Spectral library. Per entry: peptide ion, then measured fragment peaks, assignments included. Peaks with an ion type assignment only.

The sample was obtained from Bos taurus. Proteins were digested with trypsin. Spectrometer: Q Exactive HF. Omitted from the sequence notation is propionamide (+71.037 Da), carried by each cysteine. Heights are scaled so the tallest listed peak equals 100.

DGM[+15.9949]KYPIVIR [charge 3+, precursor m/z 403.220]
- 84.081 | 17 "Imm-K-NH3"
- 86.097 | 90 "Imm-L/I"
- 88.040 | 14 "a1"
- 104.053 | 6 "Imm-M"
- 136.076 | 25 "Imm-Y"
- 145.061 | 6 "a2"
- 175.118 | 45 "y1"
- 183.149 | 12 "int PI-CO"
- 185.164 | 9 "int IV-CO"
- 211.144 | 7 "int PI"
- 213.159 | 6 "int IV"
- 288.203 | 43 "y2"
- 299.208 | 14 "y5^2"
- 320.090 | 8 "b3"
- 345.650 | 4 "b6-H2O^2"
- 354.653 | 5 "b6^2"
- 370.247 | 6 "y3-NH3"
- 387.271 | 100 "y3"
- 448.189 | 10 "b4"
- 500.353 | 26 "y4"
- 593.235 | 10 "b5-H2O"
- 597.406 | 28 "y5"
- 611.253 | 27 "b5"
ID confidence: confident, 99%

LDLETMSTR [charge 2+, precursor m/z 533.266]
- 74.060 | 4 "Imm-T"
- 84.045 | 4 "Imm-E-H2O"
- 86.097 | 100 "Imm-L/I"
- 88.040 | 3 "Imm-D"
- 102.055 | 5 "Imm-E"
- 104.053 | 5 "Imm-M"
- 112.087 | 2 "Imm-R-NH3"
- 175.119 | 12 "y1"
- 201.124 | 19 "a2"
- 215.139 | 8 "int LE-CO"
- 229.118 | 25 "b2"
- 243.133 | 5 "int LE"
- 342.201 | 5 "b3"
- 363.197 | 7 "y3"
- 410.201 | 2 "y7-H2O^2"
- 494.238 | 9 "y4"
- 524.750 | 4 "precursor-NH3^2"
- 595.287 | 31 "y5"
- 706.326 | 3 "y6-H2O"
- 724.326 | 20 "y6"
- 837.414 | 18 "y7"
- 952.440 | 10 "y8"
ID confidence: confident, 99%

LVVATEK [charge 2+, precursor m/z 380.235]
- 72.081 | 27 "Imm-V"
- 74.060 | 4 "Imm-T"
- 84.045 | 8 "Imm-E-H2O"
- 84.081 | 13 "Imm-K-NH3"
- 86.097 | 100 "Imm-L/I"
- 102.055 | 4 "Imm-E"
- 129.102 | 18 "y1-H2O"
- 130.086 | 7 "y1-NH3"
- 143.118 | 4 "int VA-CO"
- 147.113 | 16 "y1"
- 171.112 | 3 "int VA"
- 185.165 | 44 "a2"
- 213.159 | 13 "b2"
- 258.144 | 7 "y2-H2O"
- 276.156 | 3 "y2"
- 377.203 | 6 "y3"
- 448.239 | 6 "y4"
- 547.309 | 31 "y5"
- 646.379 | 3 "y6"
ID confidence: confident, 99%

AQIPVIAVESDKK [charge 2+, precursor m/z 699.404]
- 129.103 | 4 "y1-H2O"
- 147.113 | 2 "y1"
- 169.134 | 6 "int PV-CO"
- 172.108 | 2 "a2"
- 183.077 | 13 "b2-NH3"
- 197.129 | 7 "int PV"
- 200.103 | 100 "b2"
- 275.207 | 4 "y2"
- 310.213 | 4 "int IPV"
- 313.187 | 11 "b3"
- 381.250 | 4 "int PVIA"
- 393.214 | 1 "b4-NH3"
- 477.265 | 3 "y4"
- 480.320 | 2 "int PVIAV"
- 543.314 | 18 "y10^2"
- 599.857 | 6 "y11^2"
- 606.310 | 4 "y5"
- 609.362 | 2 "int PVIAVE"
- 705.379 | 4 "y6"
- 776.414 | 7 "y7"
- 889.499 | 10 "y8"
- 988.572 | 2 "y9"
- 1085.619 | 55 "y10"
ID confidence: confident, 99%